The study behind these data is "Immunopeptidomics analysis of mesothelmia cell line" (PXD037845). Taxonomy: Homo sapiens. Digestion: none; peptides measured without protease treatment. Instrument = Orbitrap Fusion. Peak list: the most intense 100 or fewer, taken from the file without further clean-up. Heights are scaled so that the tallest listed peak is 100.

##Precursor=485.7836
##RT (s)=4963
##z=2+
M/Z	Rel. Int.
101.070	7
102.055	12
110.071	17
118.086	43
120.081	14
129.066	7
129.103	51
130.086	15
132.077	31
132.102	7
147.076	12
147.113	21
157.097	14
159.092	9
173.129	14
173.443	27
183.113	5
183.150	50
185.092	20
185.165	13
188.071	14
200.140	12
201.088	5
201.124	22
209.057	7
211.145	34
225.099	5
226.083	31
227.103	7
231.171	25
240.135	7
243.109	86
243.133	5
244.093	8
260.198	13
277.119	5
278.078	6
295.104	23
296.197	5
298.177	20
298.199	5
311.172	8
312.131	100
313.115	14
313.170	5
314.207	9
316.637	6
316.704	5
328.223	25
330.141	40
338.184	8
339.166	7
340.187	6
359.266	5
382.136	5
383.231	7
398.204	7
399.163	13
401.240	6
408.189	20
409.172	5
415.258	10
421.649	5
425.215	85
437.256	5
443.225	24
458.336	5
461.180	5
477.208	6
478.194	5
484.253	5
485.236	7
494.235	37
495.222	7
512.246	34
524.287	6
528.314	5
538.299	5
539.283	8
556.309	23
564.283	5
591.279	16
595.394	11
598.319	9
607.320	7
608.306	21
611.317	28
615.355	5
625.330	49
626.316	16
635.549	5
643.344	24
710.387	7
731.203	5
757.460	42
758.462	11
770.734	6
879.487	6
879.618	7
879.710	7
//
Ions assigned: 118.086 (y1+) | 231.171 (y2+) | 328.223 (y3+) | 415.258 (y4+) | 243.109 (b2+) | 330.141 (b3+) | 443.225 (b4+) | 556.309 (b5+) | 643.344 (b6+) | 225.099 (b2-H2O+) | 226.083 (b2-NH3+) | 312.131 (b3-H2O+) | 313.115 (b3-NH3+) | 425.215 (b4-H2O+) | 538.299 (b5-H2O+) | 539.283 (b5-NH3+) | 625.330 (b6-H2O+) | 626.316 (b6-NH3+) | 528.314 (a5+) | 296.197 (internal-SLL-H2O) | 298.177 (internal-LSP) | 314.207 (internal-SLL) | 401.240 (internal-SLLS) | 101.070 (immonium Q)
Rank 1: NQSLLSPLV
Estimated confidence: almost certain
Modifications: none; Formula: C43H75N11O14; Monoisotopic mass: 969.5495 Da; Error: +3.2 ppm; Backbone bonds with an ion: 7 of 8; Organism: Homo sapiens